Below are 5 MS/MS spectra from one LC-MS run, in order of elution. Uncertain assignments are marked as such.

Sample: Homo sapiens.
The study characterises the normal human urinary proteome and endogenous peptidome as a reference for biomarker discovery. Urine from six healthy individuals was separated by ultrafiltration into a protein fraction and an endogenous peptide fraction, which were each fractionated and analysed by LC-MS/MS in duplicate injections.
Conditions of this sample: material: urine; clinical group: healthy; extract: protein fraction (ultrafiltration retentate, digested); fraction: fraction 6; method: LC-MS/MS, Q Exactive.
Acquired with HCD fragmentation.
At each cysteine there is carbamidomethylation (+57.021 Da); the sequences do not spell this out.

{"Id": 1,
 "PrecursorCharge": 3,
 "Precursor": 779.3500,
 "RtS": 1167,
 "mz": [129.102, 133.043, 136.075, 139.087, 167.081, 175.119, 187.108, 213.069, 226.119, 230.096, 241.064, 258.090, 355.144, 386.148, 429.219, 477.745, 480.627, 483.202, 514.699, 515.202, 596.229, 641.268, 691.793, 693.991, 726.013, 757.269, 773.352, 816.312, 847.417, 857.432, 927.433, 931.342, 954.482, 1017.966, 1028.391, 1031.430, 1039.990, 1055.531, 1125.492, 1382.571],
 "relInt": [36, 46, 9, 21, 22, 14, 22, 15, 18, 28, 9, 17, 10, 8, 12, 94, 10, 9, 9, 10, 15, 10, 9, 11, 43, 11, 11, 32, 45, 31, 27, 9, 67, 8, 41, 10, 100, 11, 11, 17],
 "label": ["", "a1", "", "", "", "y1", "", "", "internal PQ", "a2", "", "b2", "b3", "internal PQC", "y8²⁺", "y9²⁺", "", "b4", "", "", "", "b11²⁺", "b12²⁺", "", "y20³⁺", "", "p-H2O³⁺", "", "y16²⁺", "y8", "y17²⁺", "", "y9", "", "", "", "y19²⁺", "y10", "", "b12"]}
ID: CPPQCPGRCPATPPTCAPGVR
Estimated confidence: 90%
Matched intensity: 67%

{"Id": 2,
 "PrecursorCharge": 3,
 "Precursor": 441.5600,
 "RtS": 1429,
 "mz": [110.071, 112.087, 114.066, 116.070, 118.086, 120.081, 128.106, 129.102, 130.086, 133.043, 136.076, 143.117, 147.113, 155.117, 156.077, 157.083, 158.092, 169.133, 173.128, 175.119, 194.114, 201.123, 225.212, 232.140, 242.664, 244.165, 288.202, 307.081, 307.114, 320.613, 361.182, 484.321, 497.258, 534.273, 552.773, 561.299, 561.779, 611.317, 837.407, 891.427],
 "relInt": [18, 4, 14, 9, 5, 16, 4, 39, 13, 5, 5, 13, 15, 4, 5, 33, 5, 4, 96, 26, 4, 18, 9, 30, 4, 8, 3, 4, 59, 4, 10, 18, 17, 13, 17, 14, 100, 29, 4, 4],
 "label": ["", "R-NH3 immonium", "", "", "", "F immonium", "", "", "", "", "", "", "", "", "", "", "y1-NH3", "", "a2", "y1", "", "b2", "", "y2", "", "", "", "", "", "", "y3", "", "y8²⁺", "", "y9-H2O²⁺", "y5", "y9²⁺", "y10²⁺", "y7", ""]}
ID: TVERFESLEGR
Estimated confidence: 99%
Matched intensity: 55%

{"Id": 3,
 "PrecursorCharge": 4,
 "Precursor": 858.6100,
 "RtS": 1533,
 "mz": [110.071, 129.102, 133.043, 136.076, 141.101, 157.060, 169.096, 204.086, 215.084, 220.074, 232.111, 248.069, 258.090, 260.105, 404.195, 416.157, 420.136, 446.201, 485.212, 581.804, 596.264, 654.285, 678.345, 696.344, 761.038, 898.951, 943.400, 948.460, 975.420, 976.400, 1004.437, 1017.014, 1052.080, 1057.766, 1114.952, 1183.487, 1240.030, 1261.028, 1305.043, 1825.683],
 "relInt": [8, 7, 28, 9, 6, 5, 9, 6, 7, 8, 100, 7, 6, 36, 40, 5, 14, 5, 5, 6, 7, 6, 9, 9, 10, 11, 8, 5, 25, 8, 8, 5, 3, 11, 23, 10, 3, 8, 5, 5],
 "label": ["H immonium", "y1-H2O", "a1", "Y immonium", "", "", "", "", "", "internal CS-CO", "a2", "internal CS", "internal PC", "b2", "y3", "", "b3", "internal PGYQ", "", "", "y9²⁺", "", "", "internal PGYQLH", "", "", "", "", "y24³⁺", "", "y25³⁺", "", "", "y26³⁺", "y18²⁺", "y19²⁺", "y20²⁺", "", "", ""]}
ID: CVCSPGYQLHPSQAYCTDDNECLRDPCK isolated at M+1
Estimated confidence: 90%
Matched intensity: 73%

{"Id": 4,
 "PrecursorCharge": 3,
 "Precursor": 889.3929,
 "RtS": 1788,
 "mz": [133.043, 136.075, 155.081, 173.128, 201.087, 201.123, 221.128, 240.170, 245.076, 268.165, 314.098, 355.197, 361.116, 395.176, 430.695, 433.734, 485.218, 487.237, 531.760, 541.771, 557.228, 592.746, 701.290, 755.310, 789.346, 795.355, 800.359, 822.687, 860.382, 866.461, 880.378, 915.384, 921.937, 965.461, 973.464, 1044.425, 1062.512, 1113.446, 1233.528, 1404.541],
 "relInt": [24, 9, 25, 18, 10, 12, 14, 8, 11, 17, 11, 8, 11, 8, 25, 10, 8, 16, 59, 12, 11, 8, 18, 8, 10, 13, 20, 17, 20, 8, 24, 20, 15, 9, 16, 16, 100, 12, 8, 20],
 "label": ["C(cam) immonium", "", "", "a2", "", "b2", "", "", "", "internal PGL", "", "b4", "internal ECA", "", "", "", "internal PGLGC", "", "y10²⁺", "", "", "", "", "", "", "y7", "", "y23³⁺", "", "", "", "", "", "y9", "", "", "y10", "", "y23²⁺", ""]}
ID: LSPGLGCTDVDECAEPGLSHCHALA
Estimated confidence: 60%

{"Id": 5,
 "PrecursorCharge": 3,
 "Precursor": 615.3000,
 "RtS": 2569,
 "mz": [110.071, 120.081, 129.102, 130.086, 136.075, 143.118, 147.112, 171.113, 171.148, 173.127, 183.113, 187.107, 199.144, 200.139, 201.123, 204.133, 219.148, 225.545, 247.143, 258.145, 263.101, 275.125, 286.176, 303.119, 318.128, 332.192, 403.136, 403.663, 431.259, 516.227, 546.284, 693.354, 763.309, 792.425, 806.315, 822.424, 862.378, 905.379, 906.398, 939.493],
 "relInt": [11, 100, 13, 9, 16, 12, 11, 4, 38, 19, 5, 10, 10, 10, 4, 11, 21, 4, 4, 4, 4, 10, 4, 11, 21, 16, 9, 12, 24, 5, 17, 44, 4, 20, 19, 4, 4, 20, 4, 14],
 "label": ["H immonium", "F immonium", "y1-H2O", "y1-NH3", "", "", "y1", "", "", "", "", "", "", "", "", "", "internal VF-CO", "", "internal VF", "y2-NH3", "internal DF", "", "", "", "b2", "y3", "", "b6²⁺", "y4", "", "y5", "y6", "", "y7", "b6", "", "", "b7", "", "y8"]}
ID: [+43.0058]-HHPDFEVFVFDVGQK
Estimated confidence: 99%
Matched intensity: 66%